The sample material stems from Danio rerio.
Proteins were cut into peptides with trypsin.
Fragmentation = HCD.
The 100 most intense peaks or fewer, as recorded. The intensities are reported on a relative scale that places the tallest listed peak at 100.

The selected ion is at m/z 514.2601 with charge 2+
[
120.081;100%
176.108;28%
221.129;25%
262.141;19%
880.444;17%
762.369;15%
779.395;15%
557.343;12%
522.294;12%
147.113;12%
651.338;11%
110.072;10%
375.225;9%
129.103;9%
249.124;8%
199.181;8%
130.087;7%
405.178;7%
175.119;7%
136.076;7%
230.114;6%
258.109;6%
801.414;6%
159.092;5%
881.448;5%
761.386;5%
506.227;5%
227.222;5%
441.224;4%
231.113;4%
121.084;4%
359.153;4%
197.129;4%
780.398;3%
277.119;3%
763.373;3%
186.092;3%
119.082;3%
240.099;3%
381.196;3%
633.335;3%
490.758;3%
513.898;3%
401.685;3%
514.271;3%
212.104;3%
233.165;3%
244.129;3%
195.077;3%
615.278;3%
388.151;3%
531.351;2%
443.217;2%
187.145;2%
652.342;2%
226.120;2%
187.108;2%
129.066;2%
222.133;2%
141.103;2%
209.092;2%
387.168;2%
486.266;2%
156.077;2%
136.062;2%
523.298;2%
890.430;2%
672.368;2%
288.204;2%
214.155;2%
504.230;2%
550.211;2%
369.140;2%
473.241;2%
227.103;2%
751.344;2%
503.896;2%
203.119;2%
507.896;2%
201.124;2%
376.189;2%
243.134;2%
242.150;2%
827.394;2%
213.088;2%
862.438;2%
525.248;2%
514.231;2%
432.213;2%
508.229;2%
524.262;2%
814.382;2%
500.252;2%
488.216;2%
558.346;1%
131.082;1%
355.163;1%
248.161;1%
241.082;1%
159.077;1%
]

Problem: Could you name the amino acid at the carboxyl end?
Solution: K = lysine.

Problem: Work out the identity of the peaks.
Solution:
y1: 147.11
y2: 262.14
y3: 375.23
y4: 522.29
y5: 651.34
y6: 779.40
y7: 880.44
b2: 249.12
b4: 506.23
y1-H2O: 129.10
y1-NH3: 130.09
y2-H2O: 244.13
y6-H2O: 761.39
y6-NH3: 762.37
y6-H2O^2: 381.20
y7-H2O: 862.44
y7-NH3^2: 432.21
b2-H2O: 231.11
b4-H2O: 488.22
a2: 221.13
internal TQ-H2O: 212.10
internal TQ: 230.11
internal QE-H2O: 240.10
internal QE: 258.11
internal EF: 277.12
internal FID: 376.19
internal QEF-H2O: 387.17
internal QEF: 405.18
imm F: 120.08
imm F M+1: 121.08
a2 M+1: 222.13
y4 M+1: 523.30
y5 M+1: 652.34
y6-NH3 M+1: 763.37
y6 M+1: 780.40
y7 M+1: 881.45

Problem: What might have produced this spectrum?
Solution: {"FTQEFIDK": 0.99}

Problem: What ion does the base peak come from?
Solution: The ion at m/z 120.081 is imm F, corresponding to the immonium ion of phenylalanine.

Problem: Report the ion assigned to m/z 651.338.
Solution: The peak at m/z 651.338 belongs to y5, i.e. the last 5 residues (EFIDK), charge 1+.